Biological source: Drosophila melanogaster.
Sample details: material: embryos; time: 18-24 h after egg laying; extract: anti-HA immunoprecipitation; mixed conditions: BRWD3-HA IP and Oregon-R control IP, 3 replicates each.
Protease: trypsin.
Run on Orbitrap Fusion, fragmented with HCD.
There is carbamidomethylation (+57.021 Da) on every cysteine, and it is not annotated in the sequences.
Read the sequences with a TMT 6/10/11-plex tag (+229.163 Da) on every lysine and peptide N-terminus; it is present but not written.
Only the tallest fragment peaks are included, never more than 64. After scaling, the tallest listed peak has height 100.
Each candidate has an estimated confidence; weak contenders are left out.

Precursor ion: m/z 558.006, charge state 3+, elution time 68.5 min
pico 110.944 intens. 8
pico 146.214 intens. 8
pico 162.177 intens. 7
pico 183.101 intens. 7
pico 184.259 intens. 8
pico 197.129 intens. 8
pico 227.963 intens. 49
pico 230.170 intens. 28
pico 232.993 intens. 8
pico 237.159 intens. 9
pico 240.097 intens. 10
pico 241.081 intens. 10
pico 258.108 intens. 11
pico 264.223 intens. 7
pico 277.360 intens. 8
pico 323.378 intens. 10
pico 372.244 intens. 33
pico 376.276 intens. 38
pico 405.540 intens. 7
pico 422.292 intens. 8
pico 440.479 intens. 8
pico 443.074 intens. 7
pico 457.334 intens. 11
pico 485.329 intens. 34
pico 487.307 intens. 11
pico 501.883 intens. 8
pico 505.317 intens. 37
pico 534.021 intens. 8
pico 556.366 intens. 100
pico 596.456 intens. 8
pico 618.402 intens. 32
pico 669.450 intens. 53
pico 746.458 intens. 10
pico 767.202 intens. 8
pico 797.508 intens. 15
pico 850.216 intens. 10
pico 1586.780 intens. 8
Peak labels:
  376.276 y1
  505.317 y2
  618.402 y3
  746.458 y4
  372.244 b2
  485.329 b3
  556.366 b4
  669.450 b5
  797.508 b6
  487.307 y2-H2O
  457.334 a3
  240.097 int(QE-H2O)
  258.108 int(QE)
  230.170 tag ion
Peptide: AALALQEQLEK
P(correct): 99%
Modified residues: only the fixed ones
Elemental formula: C69[13C]8H132N16[15N]2O22
Monoisotopic mass: 1670.9973 Da
Matched intensity: 65%
Bond coverage: 9 of 10
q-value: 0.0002
Source protein: Myosin heavy chain 95F (jar, Q01989)
Taxon: Drosophila melanogaster
Measured neutral mass: 1670.996 Da